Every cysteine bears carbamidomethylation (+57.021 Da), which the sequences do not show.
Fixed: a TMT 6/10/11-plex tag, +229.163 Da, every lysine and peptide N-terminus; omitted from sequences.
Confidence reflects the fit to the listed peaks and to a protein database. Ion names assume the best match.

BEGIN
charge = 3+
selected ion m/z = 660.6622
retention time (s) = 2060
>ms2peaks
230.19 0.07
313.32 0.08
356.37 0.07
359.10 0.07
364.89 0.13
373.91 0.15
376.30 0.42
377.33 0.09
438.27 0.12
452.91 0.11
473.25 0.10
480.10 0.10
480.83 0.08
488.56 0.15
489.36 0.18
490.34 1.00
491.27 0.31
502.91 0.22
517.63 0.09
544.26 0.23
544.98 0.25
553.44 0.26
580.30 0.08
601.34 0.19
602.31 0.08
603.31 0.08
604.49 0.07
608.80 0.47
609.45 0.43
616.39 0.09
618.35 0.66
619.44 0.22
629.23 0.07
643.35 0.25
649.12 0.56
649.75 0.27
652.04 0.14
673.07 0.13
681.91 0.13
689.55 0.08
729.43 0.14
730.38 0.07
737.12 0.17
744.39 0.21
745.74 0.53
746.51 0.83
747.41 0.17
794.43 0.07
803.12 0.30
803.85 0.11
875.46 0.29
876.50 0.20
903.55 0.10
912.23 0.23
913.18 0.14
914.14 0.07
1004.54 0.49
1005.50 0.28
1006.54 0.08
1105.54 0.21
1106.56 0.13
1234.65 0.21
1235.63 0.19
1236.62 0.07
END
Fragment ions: y1 +K 376.30, y2 +N 490.34, y3 +Q 618.35, y4 +Q 746.51, y4^2+ 373.91, b3 +QEE 616.39, b4 +Q 744.39, b6 +ME 1004.54, b6^2+ 502.91, b8 +TE 1234.65, b9^2+ +Q 681.91, b10^2+ +Q 745.74, b11^2+ +N 803.12, y3-17 601.34, y4-17 729.43, b8-18^2+ 608.80, b9-18^2+ 673.07, y5^2+ or b5^2+ 438.27, b7-18^2+ or y7-18^2+ 544.26, y7^2+ or b7^2+ 553.44, y5 or b5 875.46, y7 or b7 1105.54, y1 isotope 377.33, y2 isotope 491.27, y3-17 isotope 602.31, y3 isotope 619.44, y4-17 isotope 730.38, b6 isotope 1005.50, b8 isotope 1235.63
Assignment: QEEQMETEQQNK [99%]
Modifications: only the fixed ones
Precursor mass error: -1.2 ppm
Explained intensity: 63%
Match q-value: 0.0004
Measured neutral mass: 1978.965 Da
Residues the ladder does not order: Q1-E3, M5-E6, T7-E8

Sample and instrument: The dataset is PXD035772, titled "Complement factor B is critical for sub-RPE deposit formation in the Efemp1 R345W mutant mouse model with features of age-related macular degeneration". Species sampled: Mus musculus. Protein cleavage by trypsin. Fragmentation by CID; spectra measured on Orbitrap Fusion Lumos. The fragment scans are low resolution (about ±0.5 m/z).